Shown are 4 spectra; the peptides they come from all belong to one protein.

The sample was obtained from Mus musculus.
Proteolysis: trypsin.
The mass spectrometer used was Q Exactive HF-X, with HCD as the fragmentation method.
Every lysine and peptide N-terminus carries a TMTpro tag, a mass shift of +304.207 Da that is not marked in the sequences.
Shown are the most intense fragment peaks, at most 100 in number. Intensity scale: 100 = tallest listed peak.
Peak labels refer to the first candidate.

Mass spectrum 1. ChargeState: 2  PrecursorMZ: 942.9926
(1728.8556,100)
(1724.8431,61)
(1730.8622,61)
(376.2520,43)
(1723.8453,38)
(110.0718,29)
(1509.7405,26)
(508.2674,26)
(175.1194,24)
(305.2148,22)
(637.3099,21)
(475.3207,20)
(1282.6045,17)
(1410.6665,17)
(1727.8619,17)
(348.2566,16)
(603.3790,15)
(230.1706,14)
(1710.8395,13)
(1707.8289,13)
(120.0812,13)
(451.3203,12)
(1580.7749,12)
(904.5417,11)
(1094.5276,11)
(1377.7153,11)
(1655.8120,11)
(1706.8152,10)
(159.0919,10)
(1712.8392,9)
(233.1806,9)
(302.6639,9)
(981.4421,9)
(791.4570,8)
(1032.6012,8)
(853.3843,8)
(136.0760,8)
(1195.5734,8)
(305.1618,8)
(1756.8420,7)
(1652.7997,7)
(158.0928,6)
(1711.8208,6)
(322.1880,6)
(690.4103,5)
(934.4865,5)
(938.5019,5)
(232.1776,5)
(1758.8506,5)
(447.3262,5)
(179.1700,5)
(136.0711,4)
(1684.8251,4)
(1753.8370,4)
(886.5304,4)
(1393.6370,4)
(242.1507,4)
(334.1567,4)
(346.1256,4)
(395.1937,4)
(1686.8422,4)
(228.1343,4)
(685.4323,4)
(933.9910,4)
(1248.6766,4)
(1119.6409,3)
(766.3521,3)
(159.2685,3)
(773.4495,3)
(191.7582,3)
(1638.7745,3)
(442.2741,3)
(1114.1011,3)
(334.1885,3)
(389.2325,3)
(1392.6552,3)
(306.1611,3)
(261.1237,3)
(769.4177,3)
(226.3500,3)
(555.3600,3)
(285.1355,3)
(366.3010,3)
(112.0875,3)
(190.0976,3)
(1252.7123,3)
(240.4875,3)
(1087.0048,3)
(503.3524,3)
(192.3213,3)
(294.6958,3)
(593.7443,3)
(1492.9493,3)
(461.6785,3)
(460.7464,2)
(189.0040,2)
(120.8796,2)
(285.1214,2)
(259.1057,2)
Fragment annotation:
y1 175.1194
y2 322.1880
y3 508.2674
y4 637.3099
y5 766.3521
y6 853.3843
y7 981.4421
y8 1094.5276
y9 1195.5734
y10 1282.6045
y11 1410.6665
y12 1509.7405
b1 376.2520
b2 475.3207
b3 603.3790
b4 690.4103
b5 791.4570
b6 904.5417
b7 1032.6012
b8 1119.6409
b9 1248.6766
b10 1377.7153
y1-NH3 158.0928
y2-NH3 305.1618
y11-H2O 1392.6552
y11-NH3 1393.6370
b5-H2O 773.4495
b6-H2O 886.5304
a1 348.2566
a2 447.3262
precursor-H2O^2+ 933.9910
precursor-NH3^2+ 934.4865
int SEE 346.1256
imm R-NH3 112.0875
imm F 120.0812
imm W 159.0919
whole tag 305.2148
Hits:
  AVQSTLQSEEWFR - high

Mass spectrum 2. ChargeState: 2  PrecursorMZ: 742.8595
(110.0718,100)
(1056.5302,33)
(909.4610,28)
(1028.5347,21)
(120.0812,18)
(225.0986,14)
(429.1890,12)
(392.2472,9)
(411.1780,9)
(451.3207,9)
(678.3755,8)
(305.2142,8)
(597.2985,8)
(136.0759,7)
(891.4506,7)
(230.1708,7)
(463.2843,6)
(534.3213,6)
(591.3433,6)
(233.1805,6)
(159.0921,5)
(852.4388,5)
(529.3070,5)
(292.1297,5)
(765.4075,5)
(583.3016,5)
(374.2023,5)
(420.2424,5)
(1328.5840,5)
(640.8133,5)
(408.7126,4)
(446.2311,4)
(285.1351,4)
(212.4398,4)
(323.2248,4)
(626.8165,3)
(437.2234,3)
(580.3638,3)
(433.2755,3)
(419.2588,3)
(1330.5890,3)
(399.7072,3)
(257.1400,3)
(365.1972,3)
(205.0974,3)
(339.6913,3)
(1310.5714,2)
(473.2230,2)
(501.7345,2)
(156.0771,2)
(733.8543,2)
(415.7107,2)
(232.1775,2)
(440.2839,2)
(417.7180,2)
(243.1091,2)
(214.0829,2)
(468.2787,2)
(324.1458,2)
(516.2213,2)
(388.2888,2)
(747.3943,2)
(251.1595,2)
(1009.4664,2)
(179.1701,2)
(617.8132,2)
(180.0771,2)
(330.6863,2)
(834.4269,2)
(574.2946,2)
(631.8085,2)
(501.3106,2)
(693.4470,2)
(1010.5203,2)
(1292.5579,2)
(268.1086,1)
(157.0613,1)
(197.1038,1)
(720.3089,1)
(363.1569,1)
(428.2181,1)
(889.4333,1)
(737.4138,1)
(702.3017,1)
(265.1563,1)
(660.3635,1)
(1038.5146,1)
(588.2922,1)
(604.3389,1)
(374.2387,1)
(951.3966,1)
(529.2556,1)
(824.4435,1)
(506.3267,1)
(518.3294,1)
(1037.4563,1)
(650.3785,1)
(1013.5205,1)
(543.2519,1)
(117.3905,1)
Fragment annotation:
y1 205.0974
y2 292.1297
y3 429.1890
y6 720.3089
y9 951.3966
b1 392.2472
b2 463.2843
b3 534.3213
b4 591.3433
b5 678.3755
b6 765.4075
b7 852.4388
b8 909.4610
b9 1056.5302
b10^2+ 597.2985
b11^2+ 640.8133
y3-H2O 411.1780
y6-H2O 702.3017
b5-H2O 660.3635
b6-H2O 747.3943
b7-H2O 834.4269
b8-H2O 891.4506
b9-H2O 1038.5146
b10-H2O^2+ 588.2922
b11-H2O^2+ 631.8085
a3 506.3267
a5 650.3785
a6 737.4138
a7 824.4435
a9 1028.5347
precursor-H2O^2+ 733.8543
int HS-CO 197.1038
int HS 225.0986
int FH-CO 257.1400
int FH 285.1351
imm H 110.0718
imm F 120.0812
imm W 159.0921
whole tag 305.2142
Hits:
  SAAGSSSGFHSW - high

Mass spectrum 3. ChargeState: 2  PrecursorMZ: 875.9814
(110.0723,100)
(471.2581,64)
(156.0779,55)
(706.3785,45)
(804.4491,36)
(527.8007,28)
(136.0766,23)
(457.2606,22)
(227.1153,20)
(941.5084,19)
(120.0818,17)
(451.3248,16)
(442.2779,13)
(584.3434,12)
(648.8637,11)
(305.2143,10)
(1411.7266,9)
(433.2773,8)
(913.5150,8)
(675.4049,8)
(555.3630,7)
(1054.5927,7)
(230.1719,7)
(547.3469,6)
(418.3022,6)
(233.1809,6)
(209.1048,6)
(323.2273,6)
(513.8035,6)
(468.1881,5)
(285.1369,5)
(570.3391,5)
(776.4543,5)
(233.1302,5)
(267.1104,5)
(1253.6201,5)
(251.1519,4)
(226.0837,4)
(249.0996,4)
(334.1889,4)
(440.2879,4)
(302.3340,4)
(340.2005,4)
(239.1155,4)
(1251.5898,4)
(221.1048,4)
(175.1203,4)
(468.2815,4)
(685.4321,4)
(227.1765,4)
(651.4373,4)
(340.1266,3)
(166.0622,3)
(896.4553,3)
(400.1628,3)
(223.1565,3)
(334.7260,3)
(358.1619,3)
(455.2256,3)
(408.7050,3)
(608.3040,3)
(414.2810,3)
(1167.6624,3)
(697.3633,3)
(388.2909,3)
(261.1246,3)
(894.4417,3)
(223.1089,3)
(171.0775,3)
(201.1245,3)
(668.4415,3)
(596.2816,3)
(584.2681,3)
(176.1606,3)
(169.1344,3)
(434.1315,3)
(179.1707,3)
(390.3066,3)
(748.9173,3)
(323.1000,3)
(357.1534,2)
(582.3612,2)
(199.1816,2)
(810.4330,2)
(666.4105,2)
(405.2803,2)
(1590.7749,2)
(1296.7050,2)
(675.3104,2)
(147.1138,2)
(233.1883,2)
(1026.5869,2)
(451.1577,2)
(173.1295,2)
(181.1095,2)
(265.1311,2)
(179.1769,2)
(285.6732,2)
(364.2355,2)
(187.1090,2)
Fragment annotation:
y1 156.0779
y2 227.1153
y3 340.2005
y4 455.2256
y5 584.2681
y6 697.3633
b1 418.3022
b2 547.3469
b3 675.4049
b4 804.4491
b5 941.5084
b6 1054.5927
b6^2+ 527.8007
b7^2+ 584.3434
b8^2+ 648.8637
b9^2+ 706.3785
y2-H2O 209.1048
a1 390.3066
a4 776.4543
a5 913.5150
int LL-CO 199.1816
int HL-CO 223.1565
int LL 227.1765
int EH-CO 239.1155
int EH-H2O 249.0996
int HL 251.1519
int EH 267.1104
int LED 358.1619
int HLL 364.2355
imm H 110.0723
whole tag 305.2143
Hits:
  LEQEHLLEDIAH - high

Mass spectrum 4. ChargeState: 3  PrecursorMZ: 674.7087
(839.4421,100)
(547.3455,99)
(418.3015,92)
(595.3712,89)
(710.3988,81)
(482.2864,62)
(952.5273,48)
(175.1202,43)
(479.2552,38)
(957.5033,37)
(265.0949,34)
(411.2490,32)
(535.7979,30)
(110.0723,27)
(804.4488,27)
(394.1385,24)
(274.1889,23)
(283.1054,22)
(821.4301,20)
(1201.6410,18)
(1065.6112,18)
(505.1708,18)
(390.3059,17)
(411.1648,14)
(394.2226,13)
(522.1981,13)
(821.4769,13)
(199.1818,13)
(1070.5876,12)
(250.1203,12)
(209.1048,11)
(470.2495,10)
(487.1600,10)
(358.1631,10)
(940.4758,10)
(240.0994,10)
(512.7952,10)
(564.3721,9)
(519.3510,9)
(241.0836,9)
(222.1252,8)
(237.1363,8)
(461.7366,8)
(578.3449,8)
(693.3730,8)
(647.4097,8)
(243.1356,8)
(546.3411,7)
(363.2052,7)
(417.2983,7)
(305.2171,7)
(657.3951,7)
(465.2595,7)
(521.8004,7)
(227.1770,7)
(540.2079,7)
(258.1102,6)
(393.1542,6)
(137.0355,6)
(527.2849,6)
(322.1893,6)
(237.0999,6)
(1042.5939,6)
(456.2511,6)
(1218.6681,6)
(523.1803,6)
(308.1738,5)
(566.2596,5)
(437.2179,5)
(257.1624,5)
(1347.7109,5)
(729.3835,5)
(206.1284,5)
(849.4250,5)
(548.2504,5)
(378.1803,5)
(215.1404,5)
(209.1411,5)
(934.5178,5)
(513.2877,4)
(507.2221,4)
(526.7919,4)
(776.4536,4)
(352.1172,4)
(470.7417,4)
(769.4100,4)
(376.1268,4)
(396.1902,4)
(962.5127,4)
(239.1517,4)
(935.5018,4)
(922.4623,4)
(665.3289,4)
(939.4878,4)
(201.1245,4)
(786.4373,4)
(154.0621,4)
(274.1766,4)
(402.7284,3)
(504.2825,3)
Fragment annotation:
y1 175.1202
y2 274.1889
y3 411.2490
y3^2+ 206.1284
y4 482.2864
y5 595.3712
y6 710.3988
y7 839.4421
y8 952.5273
y9 1065.6112
y10 1218.6681
y11 1347.7109
b1 418.3015
b2 547.3455
b4 804.4488
b5 957.5033
b5^2+ 479.2552
b6 1070.5876
b6^2+ 535.7979
y2-NH3 257.1624
y3-NH3 394.2226
y4-NH3 465.2595
y5-NH3 578.3449
y6-NH3 693.3730
y7-H2O 821.4301
y8-H2O 934.5178
y8-NH3 935.5018
y10-NH3 1201.6410
y12-H2O^2+ 729.3835
b3-H2O 657.3951
b4-H2O 786.4373
b5-H2O 939.4878
b5-NH3 940.4758
b5-H2O^2+ 470.2495
b5-NH3^2+ 470.7417
b6-H2O^2+ 526.7919
b6-NH3^2+ 527.2849
a1 390.3059
a2 519.3510
a3 647.4097
a4 776.4536
a6 1042.5939
int LL-CO 199.1818
int AH 209.1048
int HV-CO 209.1411
int LE-CO 215.1404
int LL 227.1770
int HV 237.1363
int EQ-H2O 240.0994
int LE 243.1356
int EQ 258.1102
int EH(ox)-H2O 265.0949
int EH(ox) 283.1054
int AHV 308.1738
int IAH 322.1893
int LED 358.1631
int EH(ox)L-H2O 378.1803
int QEH(ox)-H2O 393.1542
int EH(ox)L 396.1902
int QEH(ox) 411.1648
int DIAH 437.2179
int EQEH(ox) 540.2079
imm H 110.0723
whole tag 305.2171
Hits:
  LEQEH(ox)LLEDIAHVR - fairly high

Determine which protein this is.
Neurofilament heavy polypeptide (Nefh, P19246).

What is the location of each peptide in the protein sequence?
SAAGSSSGFHSW (39-50), LEQEHLLEDIAH (167-178), LEQEHLLEDIAHVR (167-180), AVQSTLQSEEWFR (280-292).

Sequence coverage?
They cover 4% of the protein, 39 of its 1090 residues.